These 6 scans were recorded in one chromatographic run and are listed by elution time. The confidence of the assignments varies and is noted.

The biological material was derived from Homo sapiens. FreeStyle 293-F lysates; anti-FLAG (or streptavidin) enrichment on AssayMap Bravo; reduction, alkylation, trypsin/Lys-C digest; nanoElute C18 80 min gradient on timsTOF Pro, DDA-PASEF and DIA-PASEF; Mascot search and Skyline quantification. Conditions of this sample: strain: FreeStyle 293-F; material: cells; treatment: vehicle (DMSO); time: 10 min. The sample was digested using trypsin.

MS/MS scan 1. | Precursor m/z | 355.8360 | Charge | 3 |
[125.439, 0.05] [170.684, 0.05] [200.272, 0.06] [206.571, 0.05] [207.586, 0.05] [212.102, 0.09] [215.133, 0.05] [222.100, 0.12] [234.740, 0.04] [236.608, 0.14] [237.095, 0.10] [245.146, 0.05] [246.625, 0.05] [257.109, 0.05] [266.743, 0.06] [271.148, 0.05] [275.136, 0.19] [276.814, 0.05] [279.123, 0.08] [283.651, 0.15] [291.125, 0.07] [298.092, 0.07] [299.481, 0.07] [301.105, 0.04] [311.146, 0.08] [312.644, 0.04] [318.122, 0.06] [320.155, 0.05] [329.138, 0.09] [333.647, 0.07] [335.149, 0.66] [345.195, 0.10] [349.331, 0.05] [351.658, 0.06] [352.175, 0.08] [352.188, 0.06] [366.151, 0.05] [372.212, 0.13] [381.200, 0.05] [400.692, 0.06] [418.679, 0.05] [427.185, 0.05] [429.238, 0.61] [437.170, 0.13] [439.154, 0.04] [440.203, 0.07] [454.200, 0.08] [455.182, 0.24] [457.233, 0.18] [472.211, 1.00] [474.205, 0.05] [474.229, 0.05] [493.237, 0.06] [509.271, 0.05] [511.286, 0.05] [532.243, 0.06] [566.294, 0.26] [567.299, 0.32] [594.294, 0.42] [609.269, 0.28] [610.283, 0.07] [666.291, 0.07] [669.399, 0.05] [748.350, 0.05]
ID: (cam)-RGWHHC(cam)R
Match probability: 65%
Interpreted peaks: y2 (335.15) | y3 (472.21) | y3(2+) (236.61) | y4 (609.27) | b2 (271.15) | b3 (457.23) | b4 (594.29) | y2-17 (318.12) | y3-18 (454.20) | y3-17 (455.18) | b3-17 (440.20) | a3 (429.24) | a4 (566.29)

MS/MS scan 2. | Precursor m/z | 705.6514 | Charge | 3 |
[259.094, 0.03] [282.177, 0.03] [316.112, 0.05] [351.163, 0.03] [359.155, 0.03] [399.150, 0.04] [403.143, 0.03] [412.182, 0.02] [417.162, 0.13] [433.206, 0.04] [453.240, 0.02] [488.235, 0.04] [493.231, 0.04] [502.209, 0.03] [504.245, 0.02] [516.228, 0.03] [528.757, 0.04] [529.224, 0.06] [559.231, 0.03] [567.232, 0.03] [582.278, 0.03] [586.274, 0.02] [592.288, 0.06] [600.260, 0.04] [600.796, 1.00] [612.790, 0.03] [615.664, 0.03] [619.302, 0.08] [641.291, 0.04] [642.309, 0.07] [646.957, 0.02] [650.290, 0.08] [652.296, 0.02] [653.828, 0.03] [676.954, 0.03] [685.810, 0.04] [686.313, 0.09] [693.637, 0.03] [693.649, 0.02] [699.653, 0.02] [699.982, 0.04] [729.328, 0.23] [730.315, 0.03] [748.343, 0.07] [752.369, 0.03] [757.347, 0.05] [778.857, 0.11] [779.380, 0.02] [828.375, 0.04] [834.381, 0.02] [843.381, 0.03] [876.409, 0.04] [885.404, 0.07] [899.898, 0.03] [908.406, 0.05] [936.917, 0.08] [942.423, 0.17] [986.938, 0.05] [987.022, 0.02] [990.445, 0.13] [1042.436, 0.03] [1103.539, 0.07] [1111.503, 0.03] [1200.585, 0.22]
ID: AATGEEVSAEDLGGADLH(cam)C(cam)R
Match probability: 75%
Interpreted peaks: y3 (529.22) | y4 (642.31) | y5 (757.35) | y6 (828.38) | y7 (885.40) | y8 (942.42) | y11(2+) (650.29) | y12(2+) (685.81) | y13(2+) (729.33) | y14(2+) (778.86) | y15(2+) (843.38) | y18(2+) (986.94) | b6 (559.23) | y11-18(2+) (641.29) | y15-18(2+) (834.38) | b5-18 (412.18) | b11-18 (1042.44) | parent-18(3+) (699.65) | parent-17(3+) (699.98) | int(GEE) (316.11) | int(ATGE) (359.16) | int(SAED) (403.14) | int(TGEE) (417.16)

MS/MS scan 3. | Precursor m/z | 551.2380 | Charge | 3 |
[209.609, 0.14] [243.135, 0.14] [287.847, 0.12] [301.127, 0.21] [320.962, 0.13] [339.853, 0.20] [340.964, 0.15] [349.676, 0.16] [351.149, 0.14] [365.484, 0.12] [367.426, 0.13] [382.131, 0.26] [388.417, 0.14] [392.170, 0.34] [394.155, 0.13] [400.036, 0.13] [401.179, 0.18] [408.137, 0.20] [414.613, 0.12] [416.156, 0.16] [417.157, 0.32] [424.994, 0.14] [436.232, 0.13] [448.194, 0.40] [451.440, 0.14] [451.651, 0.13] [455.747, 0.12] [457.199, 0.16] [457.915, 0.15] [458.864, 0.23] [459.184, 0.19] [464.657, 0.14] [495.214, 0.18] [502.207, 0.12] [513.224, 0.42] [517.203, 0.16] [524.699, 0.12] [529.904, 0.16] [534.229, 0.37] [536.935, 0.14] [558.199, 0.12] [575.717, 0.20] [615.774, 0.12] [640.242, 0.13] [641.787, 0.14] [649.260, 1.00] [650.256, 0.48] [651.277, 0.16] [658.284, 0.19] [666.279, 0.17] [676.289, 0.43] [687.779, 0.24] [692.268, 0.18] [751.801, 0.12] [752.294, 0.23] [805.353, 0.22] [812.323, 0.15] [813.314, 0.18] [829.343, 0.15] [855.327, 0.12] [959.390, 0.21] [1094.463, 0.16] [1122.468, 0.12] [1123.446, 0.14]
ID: (cam)-QLHDDYFYHDEL
Match probability: 25%
Lower-ranked matches: QLH(cam)DDYFYHDEL 10%
Interpreted peaks (first sequence): y4 (513.22) | y5 (676.29) | b3 (436.23) | b5 (666.28) | b6 (829.34) | y2-18 (243.14) | y4-18 (495.21) | y5-18 (658.28) | y6-18 (805.35) | b3-18(2+) (209.61) | b4-17 (534.23) | b6-17 (812.32) | b7-17 (959.39) | b11-18(2+) (751.80) | b11-17(2+) (752.29) | int(HDE) (382.13) | int(YHD) (416.16) | int(FYH) (448.19)

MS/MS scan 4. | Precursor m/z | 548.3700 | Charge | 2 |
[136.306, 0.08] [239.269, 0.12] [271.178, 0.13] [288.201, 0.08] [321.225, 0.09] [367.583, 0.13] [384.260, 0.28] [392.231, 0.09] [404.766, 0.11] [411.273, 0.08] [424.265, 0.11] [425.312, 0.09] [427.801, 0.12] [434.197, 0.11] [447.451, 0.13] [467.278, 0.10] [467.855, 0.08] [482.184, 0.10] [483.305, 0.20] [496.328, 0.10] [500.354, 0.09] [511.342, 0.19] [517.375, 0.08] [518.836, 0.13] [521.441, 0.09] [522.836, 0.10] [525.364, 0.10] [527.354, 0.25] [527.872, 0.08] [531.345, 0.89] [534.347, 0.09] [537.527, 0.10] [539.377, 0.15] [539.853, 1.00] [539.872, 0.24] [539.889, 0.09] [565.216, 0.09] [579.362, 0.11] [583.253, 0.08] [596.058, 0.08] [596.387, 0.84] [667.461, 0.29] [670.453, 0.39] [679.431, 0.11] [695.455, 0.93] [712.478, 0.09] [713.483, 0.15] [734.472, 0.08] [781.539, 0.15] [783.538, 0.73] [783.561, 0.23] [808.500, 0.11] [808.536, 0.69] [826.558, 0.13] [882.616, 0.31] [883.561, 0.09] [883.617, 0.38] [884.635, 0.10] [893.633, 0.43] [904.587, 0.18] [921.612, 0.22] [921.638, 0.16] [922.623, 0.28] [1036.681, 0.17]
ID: (cam)-RVLGLVLLR
Match probability: 90%
Theoretical neutral mass: 1094.7288 Da
Interpreted peaks: y2 (288.20) | y4 (500.35) | y6 (670.45) | y7 (783.54) | y8 (882.62) | b4 (483.31) | b5 (596.39) | b6 (695.46) | b7 (808.54) | b7(2+) (404.77) | b8 (921.61) | y2-17 (271.18) | y3-17 (384.26) | b5-17 (579.36) | b8-17 (904.59) | a6 (667.46) | parent-18(2+) (539.38) | parent-17(2+) (539.85)

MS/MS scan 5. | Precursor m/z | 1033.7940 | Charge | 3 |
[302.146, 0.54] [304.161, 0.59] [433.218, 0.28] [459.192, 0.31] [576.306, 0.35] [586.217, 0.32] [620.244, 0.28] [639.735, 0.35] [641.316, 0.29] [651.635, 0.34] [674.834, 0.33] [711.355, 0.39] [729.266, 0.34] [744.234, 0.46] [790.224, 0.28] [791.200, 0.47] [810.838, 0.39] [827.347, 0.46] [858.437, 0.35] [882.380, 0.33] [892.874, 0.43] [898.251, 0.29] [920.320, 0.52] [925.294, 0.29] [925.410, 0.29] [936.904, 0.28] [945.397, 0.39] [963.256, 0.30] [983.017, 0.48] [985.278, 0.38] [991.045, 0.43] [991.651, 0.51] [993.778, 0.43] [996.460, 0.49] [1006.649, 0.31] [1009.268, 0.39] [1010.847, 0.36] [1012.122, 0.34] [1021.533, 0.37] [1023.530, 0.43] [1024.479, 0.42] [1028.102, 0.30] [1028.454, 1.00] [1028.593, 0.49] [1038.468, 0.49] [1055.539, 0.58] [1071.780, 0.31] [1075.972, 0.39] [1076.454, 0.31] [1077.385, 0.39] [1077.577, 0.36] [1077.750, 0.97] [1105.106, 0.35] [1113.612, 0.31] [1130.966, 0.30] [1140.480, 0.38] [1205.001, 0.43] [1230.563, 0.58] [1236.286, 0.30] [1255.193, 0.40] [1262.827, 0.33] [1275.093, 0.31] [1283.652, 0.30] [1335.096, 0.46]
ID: no peptide assigned

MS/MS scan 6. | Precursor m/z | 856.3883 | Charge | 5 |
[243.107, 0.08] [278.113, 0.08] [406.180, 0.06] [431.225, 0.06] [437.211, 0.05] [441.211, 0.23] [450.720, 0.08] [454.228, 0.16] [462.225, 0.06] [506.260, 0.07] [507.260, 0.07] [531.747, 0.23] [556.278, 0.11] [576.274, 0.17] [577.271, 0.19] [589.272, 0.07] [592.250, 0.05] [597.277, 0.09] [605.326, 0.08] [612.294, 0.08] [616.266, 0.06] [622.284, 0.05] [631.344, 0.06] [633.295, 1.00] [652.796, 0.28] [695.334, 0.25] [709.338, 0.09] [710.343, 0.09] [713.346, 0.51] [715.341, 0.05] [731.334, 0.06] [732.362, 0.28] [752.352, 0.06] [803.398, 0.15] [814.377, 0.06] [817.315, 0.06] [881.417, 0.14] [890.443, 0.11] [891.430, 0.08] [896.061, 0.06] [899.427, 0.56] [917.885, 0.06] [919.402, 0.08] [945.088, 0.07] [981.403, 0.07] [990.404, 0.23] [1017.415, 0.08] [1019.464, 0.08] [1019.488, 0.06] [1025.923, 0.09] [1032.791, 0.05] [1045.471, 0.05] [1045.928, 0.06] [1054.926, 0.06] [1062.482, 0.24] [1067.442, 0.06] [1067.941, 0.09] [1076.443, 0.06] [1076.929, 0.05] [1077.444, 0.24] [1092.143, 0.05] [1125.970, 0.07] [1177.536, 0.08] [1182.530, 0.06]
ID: SLEEASSISASDLSSTHWTEQKENQIDQNSM(ox)HNSEITK
Match probability: 30%
Lower-ranked matches: SLEEASSISASDLSSTHWTEQKENQIDQNSMH(ox)NSEITK 5%
Interpreted peaks (first sequence): y9(2+) (531.75) | y11(2+) (652.80) | b11 (1062.48) | b12 (1177.54) | y9-17 (1045.47)